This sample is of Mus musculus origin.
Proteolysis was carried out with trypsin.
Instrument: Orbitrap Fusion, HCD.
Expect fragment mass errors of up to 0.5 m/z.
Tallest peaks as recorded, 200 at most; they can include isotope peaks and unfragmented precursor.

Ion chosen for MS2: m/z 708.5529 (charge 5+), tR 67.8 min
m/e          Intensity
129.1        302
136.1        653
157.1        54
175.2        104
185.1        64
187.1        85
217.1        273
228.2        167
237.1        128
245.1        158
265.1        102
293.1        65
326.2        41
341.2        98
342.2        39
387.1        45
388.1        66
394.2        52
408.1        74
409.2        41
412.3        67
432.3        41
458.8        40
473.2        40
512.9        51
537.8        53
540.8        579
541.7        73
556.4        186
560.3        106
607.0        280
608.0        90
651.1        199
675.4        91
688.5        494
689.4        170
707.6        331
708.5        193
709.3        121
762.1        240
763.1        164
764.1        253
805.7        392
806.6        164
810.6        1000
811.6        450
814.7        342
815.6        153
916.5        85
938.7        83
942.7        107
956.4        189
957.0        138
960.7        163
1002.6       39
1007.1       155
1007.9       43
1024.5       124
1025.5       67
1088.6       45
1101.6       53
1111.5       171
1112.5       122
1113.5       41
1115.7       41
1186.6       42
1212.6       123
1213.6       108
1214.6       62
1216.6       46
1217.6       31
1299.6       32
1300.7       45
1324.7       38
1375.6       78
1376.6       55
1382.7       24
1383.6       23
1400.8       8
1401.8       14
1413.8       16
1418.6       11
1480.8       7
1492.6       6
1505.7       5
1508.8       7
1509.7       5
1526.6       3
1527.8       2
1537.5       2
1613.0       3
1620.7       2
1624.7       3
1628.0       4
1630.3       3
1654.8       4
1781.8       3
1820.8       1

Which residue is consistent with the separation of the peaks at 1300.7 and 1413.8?
The difference is 113.1, which corresponds to leucine or isoleucine (L/I), residue mass 113.1.

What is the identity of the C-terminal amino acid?
Arginine, i.e. R.

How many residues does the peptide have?
29 amino acid residues.

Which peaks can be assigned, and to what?
y1 (175.2) | y3 (432.3) | y4 (560.3) | y5 (675.4) | y8 (1024.5) | y8²⁺ (512.9) | y9 (1111.5) | y9²⁺ (556.4) | y10 (1212.6) | y10²⁺ (607.0) | y11 (1375.6) | y11²⁺ (688.5) | y12²⁺ (762.1) | y13²⁺ (810.6) | y15²⁺ (956.4) | y16²⁺ (1007.1) | b2 (228.2) | b4 (412.3) | b9 (1088.6) | b11 (1300.7) | b11²⁺ (651.1) | b12 (1413.8) | b13²⁺ (764.1) | b14 (1628.0) | b14²⁺ (814.7) | b16²⁺ (960.7) | y1-H2O (157.1) | b4-H2O (394.2) | b14-H2O²⁺ (805.7) | imm Y (136.1) | y8+i (1025.5) | y9+i (1112.5) | y10+i (1213.6) | y11+i (1376.6)

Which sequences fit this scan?
VKAIYDIERPDLITYEPFYTSGYEDKQER
Confidence in the match: 0.99

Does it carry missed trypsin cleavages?
2, C-terminal to K2 and K26.